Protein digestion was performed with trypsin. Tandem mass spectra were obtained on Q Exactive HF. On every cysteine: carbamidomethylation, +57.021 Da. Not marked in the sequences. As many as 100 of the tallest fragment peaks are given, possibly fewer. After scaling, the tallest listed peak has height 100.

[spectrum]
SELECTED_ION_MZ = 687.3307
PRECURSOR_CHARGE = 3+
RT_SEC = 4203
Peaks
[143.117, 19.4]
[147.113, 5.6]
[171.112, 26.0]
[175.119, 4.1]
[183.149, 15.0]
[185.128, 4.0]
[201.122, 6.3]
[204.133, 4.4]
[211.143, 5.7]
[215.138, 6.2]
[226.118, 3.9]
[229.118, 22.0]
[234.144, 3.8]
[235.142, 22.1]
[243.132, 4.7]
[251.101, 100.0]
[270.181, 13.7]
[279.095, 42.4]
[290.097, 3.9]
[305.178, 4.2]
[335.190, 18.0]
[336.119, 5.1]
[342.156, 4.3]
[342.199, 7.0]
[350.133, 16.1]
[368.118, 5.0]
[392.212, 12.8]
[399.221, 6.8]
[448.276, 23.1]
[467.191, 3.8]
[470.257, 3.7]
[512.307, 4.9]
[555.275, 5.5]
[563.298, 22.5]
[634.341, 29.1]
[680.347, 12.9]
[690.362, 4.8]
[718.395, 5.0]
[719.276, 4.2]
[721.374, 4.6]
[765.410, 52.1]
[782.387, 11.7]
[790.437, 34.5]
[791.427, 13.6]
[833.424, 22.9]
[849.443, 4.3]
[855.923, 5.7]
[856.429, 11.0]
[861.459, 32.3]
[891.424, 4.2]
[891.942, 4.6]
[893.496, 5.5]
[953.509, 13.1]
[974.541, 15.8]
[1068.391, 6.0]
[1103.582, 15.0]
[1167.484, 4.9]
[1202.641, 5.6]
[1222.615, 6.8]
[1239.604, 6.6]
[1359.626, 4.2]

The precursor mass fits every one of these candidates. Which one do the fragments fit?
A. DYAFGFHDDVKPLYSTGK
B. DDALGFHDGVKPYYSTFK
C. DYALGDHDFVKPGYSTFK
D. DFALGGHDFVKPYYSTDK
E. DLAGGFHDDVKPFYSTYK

Selected: A, DYAFGFHDDVKPLYSTGK. Tally of matched b and y ions: 15 for A, 1 for B, 4 for C, 1 for D and 2 for E.

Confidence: almost certain
What each peak is: 147.113 is y(1); 204.133 is y(2); 251.101 is a(2); 279.095 is b(2); 305.178 is y(3); 342.156 is GFH internal; 350.133 is b(3); 368.118 is HDD internal; 392.212 is y(4); 555.275 is y(5); 680.347 is y(12)²⁺; 765.410 is y(7); 782.387 is y(14)²⁺; 855.923 is y(15)²⁺; 856.429 is y(15)²⁺+i; 893.496 is y(8); 1068.391 is b(9); 1167.484 is b(10); 1222.615 is y(11)